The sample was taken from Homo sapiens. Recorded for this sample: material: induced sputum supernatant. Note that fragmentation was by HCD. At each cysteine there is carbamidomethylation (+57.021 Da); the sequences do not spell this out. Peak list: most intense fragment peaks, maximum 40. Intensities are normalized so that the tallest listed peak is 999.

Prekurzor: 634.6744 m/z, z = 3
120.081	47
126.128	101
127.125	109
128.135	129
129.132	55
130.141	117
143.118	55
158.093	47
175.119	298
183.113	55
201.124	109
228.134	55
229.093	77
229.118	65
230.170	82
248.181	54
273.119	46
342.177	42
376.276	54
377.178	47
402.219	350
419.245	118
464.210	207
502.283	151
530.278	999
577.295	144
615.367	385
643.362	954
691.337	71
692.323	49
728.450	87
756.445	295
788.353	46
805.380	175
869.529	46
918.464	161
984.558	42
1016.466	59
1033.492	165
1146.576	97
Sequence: TKGDQLILN(deam)LNNISSDR
Confidence: 85%
Alternative assignments: other (15%)
Formula: C79H136N24O30
Backbone bonds with an ion: 9 of 16
Source protein: BPI fold-containing family B member 1 (BPIFB1, Q8TDL5)
Organism: Homo sapiens
Order not fixed by the main ion series: T1-I7, S15-D16
Annotation:
y1+: 175.119
y3+: 377.178
y4+: 464.210
y5+: 577.295
y6+: 691.337
y7+: 805.380
y8+: 918.464
y9+: 1033.492
y10+: 1146.576
y1-NH3+: 158.093
y2-NH3+: 273.119
y7-NH3+: 788.353
y9-NH3+: 1016.466
int LNN: 342.177